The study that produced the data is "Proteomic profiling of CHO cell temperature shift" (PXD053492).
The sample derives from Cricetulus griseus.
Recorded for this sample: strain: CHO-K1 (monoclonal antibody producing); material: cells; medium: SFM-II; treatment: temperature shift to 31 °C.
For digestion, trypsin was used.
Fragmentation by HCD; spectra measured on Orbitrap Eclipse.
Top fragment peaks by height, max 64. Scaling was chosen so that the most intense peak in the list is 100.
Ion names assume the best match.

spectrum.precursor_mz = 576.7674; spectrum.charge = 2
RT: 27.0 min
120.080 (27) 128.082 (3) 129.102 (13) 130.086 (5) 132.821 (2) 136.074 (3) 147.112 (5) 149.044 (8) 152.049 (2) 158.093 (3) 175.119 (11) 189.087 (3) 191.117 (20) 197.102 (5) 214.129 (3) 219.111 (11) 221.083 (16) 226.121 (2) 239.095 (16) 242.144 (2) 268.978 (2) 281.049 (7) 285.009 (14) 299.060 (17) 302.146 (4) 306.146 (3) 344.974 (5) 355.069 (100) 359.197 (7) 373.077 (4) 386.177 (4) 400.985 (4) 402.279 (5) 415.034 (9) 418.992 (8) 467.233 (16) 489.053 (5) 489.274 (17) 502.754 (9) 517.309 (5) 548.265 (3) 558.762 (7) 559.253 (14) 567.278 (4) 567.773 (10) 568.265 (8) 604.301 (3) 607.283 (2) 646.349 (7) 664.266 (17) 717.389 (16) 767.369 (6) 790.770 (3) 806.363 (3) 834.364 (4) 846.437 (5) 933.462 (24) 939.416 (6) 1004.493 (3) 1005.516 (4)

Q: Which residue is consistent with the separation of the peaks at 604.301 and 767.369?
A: The two peaks differ by 163.068; this matches tyrosine (Y), residue mass 163.063.

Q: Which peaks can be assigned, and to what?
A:
175.119	y1
489.274	y5
604.301	y6
767.369	y7
939.416	y9
548.265	y10++
214.129	b2
386.177	b4
664.266	b6
834.364	b8
158.093	y1-NH3
302.146	y3-NH3
197.102	b2-NH3
567.773	prec-H2O++
568.265	prec-NH3++
136.074	imm Y

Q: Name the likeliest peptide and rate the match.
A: GRGDYDGIGSR 90%

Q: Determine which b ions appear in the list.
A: b2, b4, b6 and b8.

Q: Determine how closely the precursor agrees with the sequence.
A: Calculated m/z: 576.7733; error: -10.1 ppm.

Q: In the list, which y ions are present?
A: y1, y5, y6, y7, y9 and y10.